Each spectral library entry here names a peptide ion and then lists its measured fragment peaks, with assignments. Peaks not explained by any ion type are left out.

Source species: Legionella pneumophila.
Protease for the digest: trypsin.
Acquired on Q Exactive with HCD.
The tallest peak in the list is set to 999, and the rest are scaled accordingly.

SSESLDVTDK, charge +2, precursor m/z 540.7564
102.055 = 620 E immonium,
147.077 = 691 a2+,
147.113 = 141 y1+,
157.061 = 137 b2-H2O+,
173.129 = 110 internal-SL-CO,
175.071 = 559 b2+,
189.087 = 135 internal-SE-CO,
199.072 = 140 internal-SE-H2O,
201.124 = 83 internal-SL,
217.082 = 152 internal-SE,
262.140 = 248 y2+,
286.103 = 334 b3-H2O+,
304.114 = 96 b3+,
363.187 = 529 y3+,
444.245 = 67 y4-H2O+,
462.257 = 133 y4+,
577.283 = 525 y5+,
690.367 = 450 y6+,
777.400 = 999 y7+,
888.431 = 139 y8-H2O+,
906.443 = 373 y8+
Confidence in the match: confident, 99%

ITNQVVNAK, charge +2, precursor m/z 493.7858
129.102 = 368 y1-H2O+,
147.113 = 260 y1+,
187.144 = 922 a2+,
197.129 = 273 b2-H2O+,
215.139 = 564 b2+,
218.150 = 197 y2+,
243.109 = 338 internal-NQ,
315.167 = 139 y3-NH3+,
332.193 = 513 y3+,
342.177 = 205 internal-NQV,
344.157 = 179 internal-TNQ,
431.261 = 868 y4+,
441.244 = 130 internal-NQVV,
530.330 = 559 y5+,
641.361 = 181 y6-NH3+,
658.388 = 297 y6+,
755.404 = 158 y7-NH3+,
772.432 = 999 y7+,
873.479 = 648 y8+
Confidence in the match: confident, 99%

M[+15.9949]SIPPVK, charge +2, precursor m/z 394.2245
129.102 = 198 y1-H2O+,
130.086 = 145 y1-NH3+,
147.113 = 262 y1+,
220.647 = 66 y4++,
235.075 = 103 b2+,
284.161 = 74 b3-CH4SO+,
294.181 = 123 internal-PPV,
312.192 = 125 y6-NH3++,
343.234 = 134 y3+,
348.159 = 114 b3+,
362.223 = 70 p-CH4SO++,
422.276 = 63 y4-H2O+,
440.287 = 999 y4+,
640.403 = 56 y6+
Confidence in the match: confident, 99%

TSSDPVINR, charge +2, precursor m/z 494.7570
157.061 = 36 internal-SS-H2O,
161.092 = 373 a2+,
169.134 = 30 internal-PV-CO,
171.077 = 85 b2-H2O+,
175.072 = 23 internal-SS,
175.119 = 52 y1+,
185.056 = 13 internal-SD-H2O,
189.087 = 289 b2+,
197.129 = 33 internal-PV,
203.066 = 23 internal-SD,
258.109 = 53 b3-H2O+,
272.088 = 38 internal-SSD-H2O,
272.135 = 20 y2-NH3+,
289.162 = 50 y2+,
290.098 = 25 internal-SSD,
299.687 = 80 y5++,
373.135 = 38 b4-H2O+,
391.146 = 36 b4+,
402.246 = 99 y3+,
501.315 = 78 y4+,
581.341 = 34 y5-NH3+,
598.368 = 999 y5+,
713.395 = 80 y6+,
800.427 = 254 y7+,
869.448 = 14 y8-H2O+,
887.459 = 48 y8+
Confidence in the match: confident, 99%

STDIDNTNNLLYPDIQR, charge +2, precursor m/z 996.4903
136.076 = 39 Y immonium,
175.119 = 84 y1+,
217.082 = 41 internal-TD,
286.103 = 94 b3-H2O+,
303.178 = 74 y2+,
304.114 = 173 b3+,
416.262 = 200 y3+,
531.289 = 44 y4+,
628.342 = 999 y5+,
791.405 = 572 y6+,
904.490 = 260 y7+,
1017.573 = 90 y8+,
1131.616 = 76 y9+,
1245.661 = 92 y10+,
1346.708 = 56 y11+,
1460.750 = 41 y12+,
1575.777 = 51 y13+
Confidence in the match: confident, 99%

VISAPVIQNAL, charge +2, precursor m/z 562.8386
101.071 = 110 Q immonium,
132.102 = 211 y1+,
185.165 = 999 a2+,
203.139 = 153 y2+,
213.160 = 473 b2+,
282.181 = 187 b3-H2O+,
300.192 = 111 b3+,
310.213 = 163 internal-PVI,
314.146 = 99 internal-QNA,
353.218 = 143 b4-H2O+,
355.198 = 107 internal-SAPV,
427.230 = 154 y4-H2O+,
438.272 = 157 internal-PVIQ,
450.272 = 125 b5-H2O+,
549.340 = 124 b6-H2O+,
552.315 = 116 internal-PVIQN,
567.350 = 164 b6+,
623.351 = 164 internal-PVIQNA
Confidence in the match: confident, 99%